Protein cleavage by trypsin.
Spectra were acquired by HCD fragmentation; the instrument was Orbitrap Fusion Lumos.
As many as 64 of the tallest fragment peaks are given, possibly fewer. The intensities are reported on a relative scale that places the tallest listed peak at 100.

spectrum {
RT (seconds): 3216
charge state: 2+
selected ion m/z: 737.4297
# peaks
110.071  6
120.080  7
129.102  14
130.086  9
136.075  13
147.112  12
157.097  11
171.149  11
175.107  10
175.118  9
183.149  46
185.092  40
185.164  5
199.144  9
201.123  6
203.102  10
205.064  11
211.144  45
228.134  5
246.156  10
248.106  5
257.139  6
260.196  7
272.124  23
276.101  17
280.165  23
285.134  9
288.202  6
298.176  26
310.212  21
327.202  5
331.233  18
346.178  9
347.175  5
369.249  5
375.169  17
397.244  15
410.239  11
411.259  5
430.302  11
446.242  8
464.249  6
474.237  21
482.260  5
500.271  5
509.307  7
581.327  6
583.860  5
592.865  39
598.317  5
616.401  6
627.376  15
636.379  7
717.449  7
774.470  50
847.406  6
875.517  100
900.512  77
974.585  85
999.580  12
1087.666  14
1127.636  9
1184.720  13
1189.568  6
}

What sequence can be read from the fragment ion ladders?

Converting the precursor at m/z 737.4297 (2+) to neutral mass gives 1472.845 Da.

y ions, from the C-terminus, starting at water plus a proton (19.018):
y1 147.112: +128.094 = K
y2 260.196: +113.084 = L/I
y3 331.233: +71.037 = A
y4 430.302: +99.069 = V
y? 616.401: +186.099 = a gap (could be W, or S + V, in either order)
y? 717.449: +101.048 = T
y? 774.470: +57.021 = G
y? 875.517: +101.047 = T
y? 974.585: +99.068 = V
y? 1087.666: +113.081 = L/I
y? 1184.720: +97.054 = P
Last y -> MH+ (whole peptide): 289.13 = residues not identified by this step

The b series goes from the N-terminus, and its starting value is a proton (1.007):
b2 203.102: +202.095 = a gap (could be A + M, or C + V, or T + T, in either order)
b? 500.271: +297.169 = residues not identified by this step

Given the precursor mass, the b ion at 203.102 and the y ion at 1184.720 break bonds that are 87.04 apart: S

The steps fix <202.095>SPLVTGT<186.099>VALK, where a mass stands for residues that they leave open. I and L are not distinguished.

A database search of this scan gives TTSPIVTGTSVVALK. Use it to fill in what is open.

202.095 = TT (calculated 202.095)
186.099 = SV (calculated 186.100)
Calculated mass 1472.845 Da; observed 1472.845 Da.

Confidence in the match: 99%
Explained peaks: 147.11: y1; 260.20: y2; 331.23: y3; 430.30: y4; 616.40: y6; 717.45: y7; 774.47: y8; 875.52: y9; 974.59: y10; 1087.67: y11; 1184.72: y12; 592.87: y12(2+); 636.38: y13(2+); 203.10: b2; 500.27: b5; 129.10: y1-H2O; 130.09: y1-NH3; 583.86: y12-H2O(2+); 627.38: y13-H2O(2+); 185.09: b2-H2O; 272.12: b3-H2O; 482.26: b5-H2O; 581.33: b6-H2O; 175.11: a2; 171.15: int(VV-CO); 183.15: int(PI-CO); 199.14: int(VV); 201.12: int(VT); 211.14: int(PI); 280.17: int(SPI-H2O); 298.18: int(SPI); 310.21: int(PIV); 397.24: int(SPIV); 411.26: int(PIVT)